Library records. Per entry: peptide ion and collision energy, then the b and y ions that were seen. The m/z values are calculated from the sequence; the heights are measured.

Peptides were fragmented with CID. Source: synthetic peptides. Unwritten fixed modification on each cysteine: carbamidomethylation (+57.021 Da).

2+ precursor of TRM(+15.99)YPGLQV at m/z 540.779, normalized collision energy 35
246.1448[5] "y2"
418.2102[9] "b7^2+"
482.2395[100] "b8^2+"
513.3031[16] "y5"
568.2548[19] "b4"
722.3290[2] "b6"
823.4019[1] "y7"
835.4131[19] "b7"
963.4717[1] "b8"

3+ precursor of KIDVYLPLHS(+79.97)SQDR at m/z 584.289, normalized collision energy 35
175.1190[5] "y1"
228.6445[3] "b4^2+"
242.1863[7] "b2"
253.1219[2] "y4^2+"
290.1459[2] "y2"
310.1761[1] "b5^2+"
357.2133[8] "b3"
405.1505[27] "y6^2+"
415.2445[2] "b7^2+"
418.2045[5] "y3"
456.2816[8] "b4"
461.6926[22] "y7^2+"
471.7866[3] "b8^2+"
505.2365[12] "y4"
510.2189[48] "y8^2+"
540.3160[19] "b9^2+"
566.7610[52] "y9^2+"
619.3450[7] "b5"
623.8152[2] "b10^2+"
648.2927[25] "y10^2+"
667.3312[6] "b11^2+"
672.2349[20] "y5"
697.8268[19] "y11^2+"
731.3605[5] "b12^2+"
732.4291[26] "b6"
755.3403[100] "y12^2+"
788.8740[10] "b13^2+"
809.2938[8] "y6"
811.8823[38] "y13^2+"
829.4818[2] "b7"
922.3778[8] "y7"
942.5659[15] "b8"
1019.4306[18] "y8"
1079.6248[2] "b9"
1132.5146[1] "y9"

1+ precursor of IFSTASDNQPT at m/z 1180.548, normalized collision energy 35
520.2766[1] "b5"
574.2467[4] "y5"
607.3086[1] "b6"
661.2787[11] "y6"
722.3356[4] "b7"
732.3159[3] "y7"
833.3635[4] "y8"
836.3785[8] "b8"
920.3956[7] "y9"
964.4371[100] "b9"
1061.4899[8] "b10"

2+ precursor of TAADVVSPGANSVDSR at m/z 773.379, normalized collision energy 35
262.1510[5] "y2"
359.1561[7] "b4"
377.1779[4] "y3"
458.2245[17] "b5"
476.2463[2] "y4"
495.2360[2] "y10^2+"
557.2930[29] "b6"
563.2784[6] "y5"
644.3250[24] "b7"
651.8179[2] "y13^2+"
677.3213[6] "y6"
687.3364[4] "y14^2+"
741.3777[3] "b8"
748.3584[2] "y7"
798.3992[1] "b9"
805.3799[5] "y8"
869.4363[5] "b10"
902.4326[96] "y9"
983.4792[2] "b11"
989.4647[100] "y10"
1070.5112[2] "b12"
1088.5331[39] "y11"
1169.5797[3] "b13"
1187.6014[4] "y12"
1284.6067[3] "b14"
1302.6284[2] "y13"

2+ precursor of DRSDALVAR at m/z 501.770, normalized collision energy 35
175.1190[3] "y1"
246.1561[1] "y2"
272.1353[2] "b2"
345.2245[2] "y3"
359.1674[3] "b3"
414.7141[1] "b8^2+"
444.2565[100] "y8^2+"
458.3085[2] "y4"
474.1943[15] "b4"
529.3456[20] "y5"
644.3726[3] "y6"
658.3155[4] "b6"
731.4046[9] "y7"
757.3839[6] "b7"
828.4210[7] "b8"

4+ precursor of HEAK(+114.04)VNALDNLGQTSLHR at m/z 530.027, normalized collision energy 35
156.5926[1] "y2^2+"
175.1190[4] "y1"
213.1346[2] "y3^2+"
227.1223[1] "b5^3+"
256.6506[2] "y4^2+"
267.1088[11] "b2"
290.6455[5] "b4^2+"
307.1745[12] "y5^2+"
312.1779[13] "y2"
326.5103[38] "b8^3+"
338.1459[5] "b3"
340.1797[36] "b5^2+"
342.5211[3] "y9^3+"
364.8526[1] "b9^3+"
371.2037[5] "y6^2+"
380.8634[4] "y10^3+"
397.2012[19] "b6^2+"
399.7145[13] "y7^2+"
402.8669[1] "b10^3+"
418.5581[7] "y11^3+"
425.2619[22] "y3"
432.7198[27] "b7^2+"
440.5616[2] "b11^3+"
442.2371[3] "y12^3+"
456.2565[9] "y8^2+"
459.5688[11] "b12^3+"
480.2514[11] "y13^3+"
489.2618[16] "b8^2+"
502.2549[100] "b13^3+"
512.2939[44] "y4"
513.2780[40] "y9^2+"
535.9375[2] "b14^3+"
546.7753[10] "b9^2+"
564.9482[2] "b15^3+"
570.7914[93] "y10^2+"
580.2838[13] "b4"
602.6429[3] "b16^3+"
603.7968[15] "b10^2+"
613.3416[37] "y5"
617.6659[34] "y16^3+"
627.3335[60] "y11^2+"
648.3292[8] "b17^3+"
660.3387[13] "b11^2+"
660.6801[11] "y17^3+"
662.8521[54] "y12^2+"
679.3522[15] "b5"
688.8495[10] "b12^2+"
719.8735[49] "y13^2+"
741.4002[7] "y6"
752.8788[11] "b13^2+"
769.4077[9] "y14^2+"
793.3951[2] "b6"
798.4217[11] "y7"
803.4026[2] "b14^2+"
846.9186[1] "b15^2+"
864.4323[1] "b7"
911.5057[1] "y8"

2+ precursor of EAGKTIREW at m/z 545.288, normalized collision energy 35
201.0870[2] "b2"
205.0972[10] "y1"
244.1292[1] "b5^2+"
258.1085[2] "b3"
300.6712[1] "b6^2+"
334.1397[1] "y2"
378.7218[5] "b7^2+"
386.2034[8] "b4"
416.7374[10] "y6^2+"
443.2431[45] "b8^2+"
445.2481[47] "y7^2+"
480.7667[78] "y8^2+"
487.2511[9] "b5"
490.2408[25] "y3"
600.3351[3] "b6"
603.3250[29] "y4"
704.3726[100] "y5"
756.4363[6] "b7"
832.4676[7] "y6"
885.4789[9] "b8"
889.4890[11] "y7"